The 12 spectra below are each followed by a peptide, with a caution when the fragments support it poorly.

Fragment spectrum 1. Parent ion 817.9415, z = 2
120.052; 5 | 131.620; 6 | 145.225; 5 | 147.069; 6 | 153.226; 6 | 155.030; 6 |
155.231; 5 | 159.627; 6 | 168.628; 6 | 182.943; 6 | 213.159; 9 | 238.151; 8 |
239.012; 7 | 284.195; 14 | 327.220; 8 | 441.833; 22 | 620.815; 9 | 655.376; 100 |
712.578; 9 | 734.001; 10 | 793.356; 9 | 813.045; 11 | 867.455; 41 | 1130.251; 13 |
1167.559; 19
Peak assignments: y7 655.38 | y9 +PD 867.46 | y12 +DGQ 1167.56 | b2 +LV 213.16 | b3 +A 284.20
Best hit: LVAAIDGQPDPGGPTVK
How sure: highly likely
Modifications: none | Precursor error: +0.6 ppm | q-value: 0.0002 | Order taken from the database: L1-V2, A4-I5, D6-Q8, P9-D10, P11-K17

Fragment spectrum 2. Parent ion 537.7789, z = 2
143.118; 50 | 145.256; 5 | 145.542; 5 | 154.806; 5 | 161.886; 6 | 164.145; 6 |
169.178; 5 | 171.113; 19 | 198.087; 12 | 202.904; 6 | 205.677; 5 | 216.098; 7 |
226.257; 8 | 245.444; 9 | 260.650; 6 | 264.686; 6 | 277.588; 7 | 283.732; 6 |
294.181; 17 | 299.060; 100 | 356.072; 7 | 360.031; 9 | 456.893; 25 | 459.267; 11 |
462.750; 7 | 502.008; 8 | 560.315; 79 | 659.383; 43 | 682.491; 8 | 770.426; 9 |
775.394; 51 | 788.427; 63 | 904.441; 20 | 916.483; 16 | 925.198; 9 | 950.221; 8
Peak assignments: y4 459.27 | y5 +T 560.32 | y6 +V 659.38 | y7 +E 788.43 | y9 +GA 916.48 | b3 +ASG 216.10 | b3-H2O 198.09
Best hit: ASGAEVTGNLR
How sure: almost certain
Modifications: none | Precursor error: -3.1 ppm | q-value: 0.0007 | Order taken from the database: A1-S2, G8-R11

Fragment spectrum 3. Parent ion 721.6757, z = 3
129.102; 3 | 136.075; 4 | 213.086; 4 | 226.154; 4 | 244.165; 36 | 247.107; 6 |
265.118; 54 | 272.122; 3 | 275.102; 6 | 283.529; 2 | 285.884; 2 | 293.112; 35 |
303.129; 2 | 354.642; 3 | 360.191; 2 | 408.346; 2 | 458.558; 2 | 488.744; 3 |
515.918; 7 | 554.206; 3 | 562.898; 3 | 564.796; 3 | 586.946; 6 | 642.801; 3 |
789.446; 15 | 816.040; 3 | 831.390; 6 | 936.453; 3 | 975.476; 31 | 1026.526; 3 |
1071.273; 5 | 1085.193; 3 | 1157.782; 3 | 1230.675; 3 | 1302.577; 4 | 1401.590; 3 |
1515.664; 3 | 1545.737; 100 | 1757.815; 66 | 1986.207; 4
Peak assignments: y2 +PK 244.17 | y9 975.48 | y14 1545.74 | y16 +PD 1757.82 | b2 +EY 293.11 | y1-H2O 129.10 | y2-H2O 226.15 | b2-H2O 275.10 | a2 265.12 | internal PD 213.09 | internal PDPED 554.21 | Imm-Y 136.08
Best hit: EYIPDPEDTKPAGYDDIPK
How sure: highly likely
Modifications: none | Precursor error: -0.1 ppm | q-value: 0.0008 | Order taken from the database: E1-Y2, P4-D5, P6-K10, P11-I17, P18-K19

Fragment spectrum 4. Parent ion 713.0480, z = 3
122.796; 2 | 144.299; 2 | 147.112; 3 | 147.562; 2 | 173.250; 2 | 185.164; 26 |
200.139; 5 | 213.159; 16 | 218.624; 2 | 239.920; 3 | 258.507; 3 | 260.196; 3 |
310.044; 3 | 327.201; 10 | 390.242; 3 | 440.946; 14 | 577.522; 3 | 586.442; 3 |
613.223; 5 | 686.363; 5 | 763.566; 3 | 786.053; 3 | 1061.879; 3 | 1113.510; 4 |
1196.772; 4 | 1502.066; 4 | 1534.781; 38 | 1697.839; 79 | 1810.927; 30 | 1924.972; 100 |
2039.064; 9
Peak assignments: y1 +K 147.11 | y2 +L 260.20 | y12 2+ 686.36 | y13 +Y 1534.78 | y14 +Y 1697.84 | y15 +L 1810.93 | y16 +N 1924.97 | b2 +VL 213.16 | b3 +N 327.20 | a2 185.16
Best hit: VLNLYYNNRPVSDLSELK
How sure: highly likely
Modifications: none | Precursor error: +0.3 ppm | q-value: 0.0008 | Order taken from the database: V1-L2, N7-E16

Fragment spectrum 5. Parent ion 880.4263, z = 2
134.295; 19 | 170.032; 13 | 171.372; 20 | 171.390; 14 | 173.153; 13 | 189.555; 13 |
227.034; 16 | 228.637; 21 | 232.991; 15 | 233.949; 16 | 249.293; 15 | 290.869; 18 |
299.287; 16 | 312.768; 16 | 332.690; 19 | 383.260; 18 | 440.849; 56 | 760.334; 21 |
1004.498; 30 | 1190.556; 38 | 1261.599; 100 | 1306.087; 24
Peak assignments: y10 1004.50 | y12 +GE 1190.56 | y13 +A 1261.60
Best hit: LAEGQAGEDGSGVATLER
How sure: about even

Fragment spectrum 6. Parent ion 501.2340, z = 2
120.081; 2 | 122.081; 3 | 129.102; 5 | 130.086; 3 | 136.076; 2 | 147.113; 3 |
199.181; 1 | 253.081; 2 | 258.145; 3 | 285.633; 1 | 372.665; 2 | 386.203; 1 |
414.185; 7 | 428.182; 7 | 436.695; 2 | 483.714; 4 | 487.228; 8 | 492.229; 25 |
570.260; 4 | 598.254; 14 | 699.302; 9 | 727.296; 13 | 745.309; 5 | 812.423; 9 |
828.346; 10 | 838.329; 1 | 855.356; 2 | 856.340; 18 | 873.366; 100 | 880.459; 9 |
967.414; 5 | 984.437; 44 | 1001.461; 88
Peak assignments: y1 +K 147.11 | y4 +FEM[Oxidation] 570.26 | y4 2+ 285.63 | y6 2+ +SS 372.67 | y7 +E 873.37 | b2 +KE 258.15 | b7 855.36 | b7 2+ 428.18 | y1-H2O 129.10 | y1-NH3 130.09 | y6-NH3 727.30 | y7-NH3 856.34 | b7-NH3 838.33 | prec-H2O 2+ 492.23 | prec 1001.46 | Imm-F 120.08
Best hit: KESSFEM[Oxidation]K
How sure: highly likely
Modifications: oxidation on M7 | Precursor error: -0.1 ppm | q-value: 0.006 | Order taken from the database: F5-M7

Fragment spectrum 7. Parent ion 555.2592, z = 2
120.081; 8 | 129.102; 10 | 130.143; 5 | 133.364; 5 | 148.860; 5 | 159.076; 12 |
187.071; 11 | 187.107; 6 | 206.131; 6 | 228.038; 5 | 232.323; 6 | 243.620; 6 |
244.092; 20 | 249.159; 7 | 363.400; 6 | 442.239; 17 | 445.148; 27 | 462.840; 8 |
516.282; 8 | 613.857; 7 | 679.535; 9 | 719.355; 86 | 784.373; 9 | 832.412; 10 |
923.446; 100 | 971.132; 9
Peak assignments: y6 719.36 | y8 +GF 923.45 | b2 +DA 187.07 | b3 +G 244.09 | y1-H2O 129.10 | a2 159.08 | Imm-F 120.08
Best hit: DAGFDEQSIK
How sure: highly likely
Modifications: none | Precursor error: +0.2 ppm | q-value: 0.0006 | Order taken from the database: D1-A2, D5-K10

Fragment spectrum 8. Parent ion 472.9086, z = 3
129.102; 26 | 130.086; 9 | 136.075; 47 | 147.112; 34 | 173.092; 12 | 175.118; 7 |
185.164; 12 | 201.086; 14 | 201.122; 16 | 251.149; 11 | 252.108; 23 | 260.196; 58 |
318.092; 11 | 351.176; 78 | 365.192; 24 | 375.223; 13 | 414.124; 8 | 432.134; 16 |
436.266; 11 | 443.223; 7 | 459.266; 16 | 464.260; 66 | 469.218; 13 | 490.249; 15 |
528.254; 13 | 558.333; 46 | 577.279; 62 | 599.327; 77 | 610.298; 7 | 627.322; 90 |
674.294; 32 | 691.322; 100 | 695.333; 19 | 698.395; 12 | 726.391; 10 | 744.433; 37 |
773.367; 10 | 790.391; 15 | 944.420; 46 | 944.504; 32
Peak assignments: y1 +K 147.11 | y2 +I 260.20 | y3 +D 375.22 | y4 +D 490.25 | y5 +S 577.28 | y6 +N 691.32 | y7 +V 790.39 | b3 +VNH 351.18 | b4 +I 464.26 | b5 +Y 627.32 | b6 +V 726.39 | y1-H2O 129.10 | y1-NH3 130.09 | y6-NH3 674.29 | y7-NH3 773.37 | b5-NH3 610.30 | a4 436.27 | a5 599.33 | a6 698.40 | internal HI 251.15 | internal NH 252.11 | internal SDD 318.09 | internal NHI 365.19 | internal NSDD 432.13 | internal NHIY 528.25 | Imm-Y 136.08
Best hit: VNHIYVNSDDIK
How sure: almost certain
Modifications: none | Precursor error: -0.4 ppm | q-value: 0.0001 | Order taken from the database: V1-H3

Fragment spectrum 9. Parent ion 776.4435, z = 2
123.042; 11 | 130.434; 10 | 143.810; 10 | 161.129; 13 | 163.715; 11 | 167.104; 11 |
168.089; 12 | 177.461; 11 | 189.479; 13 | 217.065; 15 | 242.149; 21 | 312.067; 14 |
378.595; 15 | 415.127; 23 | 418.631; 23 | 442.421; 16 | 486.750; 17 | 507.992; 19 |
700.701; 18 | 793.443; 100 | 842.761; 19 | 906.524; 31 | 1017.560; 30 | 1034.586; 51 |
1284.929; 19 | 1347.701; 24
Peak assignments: y7 793.44 | y8 +L 906.52 | y9 +Q 1034.59 | b3 +AGL 242.15 | y9-NH3 1017.56
Best hit: AGLYIQLPTYTALK
How sure: highly likely
Modifications: none | Precursor error: +1.0 ppm | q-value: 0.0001 | Order taken from the database: A1-L3, Y4-I5, P8-K14

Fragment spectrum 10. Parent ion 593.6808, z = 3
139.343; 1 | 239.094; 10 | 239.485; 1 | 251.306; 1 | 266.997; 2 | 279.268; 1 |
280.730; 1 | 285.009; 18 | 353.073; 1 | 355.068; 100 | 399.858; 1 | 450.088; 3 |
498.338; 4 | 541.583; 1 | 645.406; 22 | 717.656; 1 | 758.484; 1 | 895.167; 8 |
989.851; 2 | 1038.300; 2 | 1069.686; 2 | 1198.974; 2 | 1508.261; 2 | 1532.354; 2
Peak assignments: y4 498.34 | y5 +F 645.41 | y6 +I 758.48
Best hit: LNLNIPQNNIFLLPR
How sure: about even

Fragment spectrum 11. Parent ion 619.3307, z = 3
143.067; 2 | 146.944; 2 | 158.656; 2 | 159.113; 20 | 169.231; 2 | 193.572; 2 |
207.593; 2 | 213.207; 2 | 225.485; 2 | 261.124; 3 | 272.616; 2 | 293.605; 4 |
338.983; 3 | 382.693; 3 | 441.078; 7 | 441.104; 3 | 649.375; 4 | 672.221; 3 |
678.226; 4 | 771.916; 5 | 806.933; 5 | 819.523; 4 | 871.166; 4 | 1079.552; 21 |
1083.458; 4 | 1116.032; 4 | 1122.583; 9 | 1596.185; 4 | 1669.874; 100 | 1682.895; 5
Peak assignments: y3 2+ +AVK 159.11 | y12 2+ 649.38 | y15 2+ +ADE 806.93 | y16 +G 1669.87
Best hit: SVGADEVTDGERLPLAVK
How sure: about even

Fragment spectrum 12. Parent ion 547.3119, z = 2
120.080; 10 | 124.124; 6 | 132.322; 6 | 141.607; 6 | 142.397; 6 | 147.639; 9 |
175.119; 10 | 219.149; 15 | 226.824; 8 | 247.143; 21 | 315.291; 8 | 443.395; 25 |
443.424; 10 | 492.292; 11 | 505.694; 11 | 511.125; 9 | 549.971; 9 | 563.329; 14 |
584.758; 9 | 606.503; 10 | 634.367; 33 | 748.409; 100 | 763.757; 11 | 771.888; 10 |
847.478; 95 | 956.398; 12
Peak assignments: y1 +R 175.12 | y4 +GFL 492.29 | y5 +A 563.33 | y6 +A 634.37 | y7 +N 748.41 | y8 +V 847.48 | b2 +VF 247.14 | a2 219.15 | Imm-F 120.08
Best hit: VFVNAAGFLR
How sure: almost certain
Modifications: none | Precursor error: +1.1 ppm | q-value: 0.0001 | Order taken from the database: V1-F2, G7-L9

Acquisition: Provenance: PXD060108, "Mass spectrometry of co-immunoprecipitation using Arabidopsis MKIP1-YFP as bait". In terms of species, the sample is from Arabidopsis thaliana. Co-immunoprecipitation with anti-YFP beads coupled to shotgun proteomics was used to identify proteins bound to the plastid protein MKIP1 in Arabidopsis lines expressing MKIP1-YFP, with untransformed wild-type (Col-0) plants as controls. Three independent experiments with multiple replicate plants were analysed separately. Digestion protease: trypsin. Run on Q Exactive. These are deconvoluted peaks, so an ion of higher charge, the precursor included, can appear at its 1+ m/z.